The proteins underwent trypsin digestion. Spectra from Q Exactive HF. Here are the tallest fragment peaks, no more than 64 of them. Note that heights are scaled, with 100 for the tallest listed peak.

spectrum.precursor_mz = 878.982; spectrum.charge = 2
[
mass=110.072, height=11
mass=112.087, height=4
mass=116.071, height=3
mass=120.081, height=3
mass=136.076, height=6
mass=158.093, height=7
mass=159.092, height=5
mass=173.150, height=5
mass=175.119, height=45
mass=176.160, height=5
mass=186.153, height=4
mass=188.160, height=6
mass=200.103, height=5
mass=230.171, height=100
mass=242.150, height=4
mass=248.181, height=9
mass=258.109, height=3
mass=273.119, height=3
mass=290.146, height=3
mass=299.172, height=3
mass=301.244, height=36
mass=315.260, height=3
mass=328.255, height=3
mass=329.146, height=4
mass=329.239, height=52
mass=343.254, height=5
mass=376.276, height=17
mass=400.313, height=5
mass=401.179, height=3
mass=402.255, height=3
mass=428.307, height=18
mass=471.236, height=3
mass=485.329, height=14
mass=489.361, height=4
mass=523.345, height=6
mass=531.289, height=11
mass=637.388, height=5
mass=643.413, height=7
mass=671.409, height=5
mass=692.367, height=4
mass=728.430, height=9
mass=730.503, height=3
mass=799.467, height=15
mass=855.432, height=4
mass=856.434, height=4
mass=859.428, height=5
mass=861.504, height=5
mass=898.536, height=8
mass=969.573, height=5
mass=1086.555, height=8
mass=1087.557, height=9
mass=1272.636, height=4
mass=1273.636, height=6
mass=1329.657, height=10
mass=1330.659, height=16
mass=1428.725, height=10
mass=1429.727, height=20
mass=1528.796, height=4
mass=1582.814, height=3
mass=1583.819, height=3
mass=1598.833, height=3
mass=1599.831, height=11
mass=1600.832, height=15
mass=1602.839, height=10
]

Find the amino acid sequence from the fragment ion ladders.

A neutral mass of 1755.949 Da follows from the precursor at m/z 878.982 with charge 2+.

y ions: C-terminus first, starting mass water plus a proton (19.018):
y1 175.119: +156.101 = R
y2 290.146: +115.027 = D
y4 531.289: +241.143 = a gap that may be L/I + Q (this step gives no order)
y(n) 859.428: +328.139 = residues left unassigned
y(n) 1086.555: +227.127 = a gap that may be A + R, or L/I + N, or Q + V (this step gives no order)
y(n) 1272.636: +186.081 = W
y(n) 1329.657: +57.021 = G
y(n) 1428.725: +99.068 = V
MH+ minus the last y ion: 328.23 = V with the terminal +229.16

In the b series, reading runs from the N-terminus and begins at a proton (1.007):
b1 329.239: +328.232 = V with the terminal +229.16
b2 428.307: +99.068 = V
b3 485.329: +57.022 = G
b4 671.409: +186.080 = W
b5 728.430: +57.021 = G
b6 799.467: +71.037 = A
b7 898.536: +99.069 = V
b8 969.573: +71.037 = A

Joining the ladders at b 969.573 and y 531.289: 257.10 = a gap that may be A + W, or C(+57.02) + P, or E + Q (this step gives no order)

These steps get as far as [TMT6plex]-VVGWGAVA[257.10 Da][241.143 Da]DR, leaving the gaps open.

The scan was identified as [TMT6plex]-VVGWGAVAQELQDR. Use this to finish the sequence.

257.10 = QE (calculated 257.101)
241.143 = LQ (calculated 241.143)
Total: 1755.947 Da calculated, 1755.949 Da from the precursor.

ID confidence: 99%
Explained peaks: {"tag ion": 230.171, "b(1)": 329.239, "y(1)": 175.119, "a(1)": 301.244, "b(2)": 428.307, "b(6)": 799.467, "b(3)": 485.329, "y(4)": 531.289, "y(13)": 1428.725, "y(12)": 1329.657, "b(5)": 728.430, "y(10) M+1": 1087.557, "y(10)": 1086.555, "b(7)": 898.536, "y(1)-NH3": 158.093, "a(4)": 643.413, "imm. W": 159.092, "a(2)": 400.313, "b(4)": 671.409, "b(8)": 969.573, "int(AQ)": 200.103, "y(7)": 859.428, "int(LQ)": 242.150, "imm. R-NH3": 112.087, "int(AQE)": 329.146, "y(11)": 1272.636, "y(2)-NH3": 273.119, "int(QE)": 258.109, "y(2)": 290.146, "y(3)-NH3": 401.179, "y(8)-NH3(2+)": 471.236, "int(VAQ)": 299.172}